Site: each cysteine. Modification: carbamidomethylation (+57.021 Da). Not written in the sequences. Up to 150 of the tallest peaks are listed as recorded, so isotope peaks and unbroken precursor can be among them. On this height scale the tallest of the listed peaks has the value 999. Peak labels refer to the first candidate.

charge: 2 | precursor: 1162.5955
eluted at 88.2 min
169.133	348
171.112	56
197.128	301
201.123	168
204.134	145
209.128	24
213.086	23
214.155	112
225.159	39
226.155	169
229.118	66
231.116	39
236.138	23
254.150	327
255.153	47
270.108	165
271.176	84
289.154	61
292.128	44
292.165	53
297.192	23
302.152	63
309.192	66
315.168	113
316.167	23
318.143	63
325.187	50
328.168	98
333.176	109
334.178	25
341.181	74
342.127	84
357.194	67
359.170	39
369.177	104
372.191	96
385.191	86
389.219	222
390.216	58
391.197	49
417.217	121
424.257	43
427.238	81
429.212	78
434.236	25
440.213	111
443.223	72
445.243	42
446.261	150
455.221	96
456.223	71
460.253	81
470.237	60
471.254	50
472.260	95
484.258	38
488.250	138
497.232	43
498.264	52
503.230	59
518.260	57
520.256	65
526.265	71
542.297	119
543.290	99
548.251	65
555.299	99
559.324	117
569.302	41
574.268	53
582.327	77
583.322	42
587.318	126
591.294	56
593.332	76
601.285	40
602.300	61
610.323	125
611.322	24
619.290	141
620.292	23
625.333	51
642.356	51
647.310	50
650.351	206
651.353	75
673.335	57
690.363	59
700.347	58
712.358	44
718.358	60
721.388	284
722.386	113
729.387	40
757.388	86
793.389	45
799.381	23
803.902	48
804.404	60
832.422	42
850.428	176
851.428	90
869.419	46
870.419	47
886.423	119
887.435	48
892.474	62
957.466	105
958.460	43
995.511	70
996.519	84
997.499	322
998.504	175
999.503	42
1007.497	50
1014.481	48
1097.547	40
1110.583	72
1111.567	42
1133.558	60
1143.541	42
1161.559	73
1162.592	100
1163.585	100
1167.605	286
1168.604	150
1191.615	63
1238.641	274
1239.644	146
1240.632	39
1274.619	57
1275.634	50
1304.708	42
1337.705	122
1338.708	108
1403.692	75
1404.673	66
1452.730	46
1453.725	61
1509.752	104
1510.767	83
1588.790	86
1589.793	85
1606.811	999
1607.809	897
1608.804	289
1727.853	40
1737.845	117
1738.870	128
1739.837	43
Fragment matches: no ion series assigned
Best hit: none found
Neutral mass: 2323.176 Da

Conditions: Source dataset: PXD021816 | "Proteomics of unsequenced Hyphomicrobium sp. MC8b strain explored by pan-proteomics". Sampled organism(s): Hyphomicrobium sp. MC8b. Conditions of this sample: strain: MC8b; material: cells; medium: mineral minimal medium; time: exponential phase; genome: PRJEB40967. The peptides come from proteins digested with trypsin. Acquisition instrument: Q Exactive HF.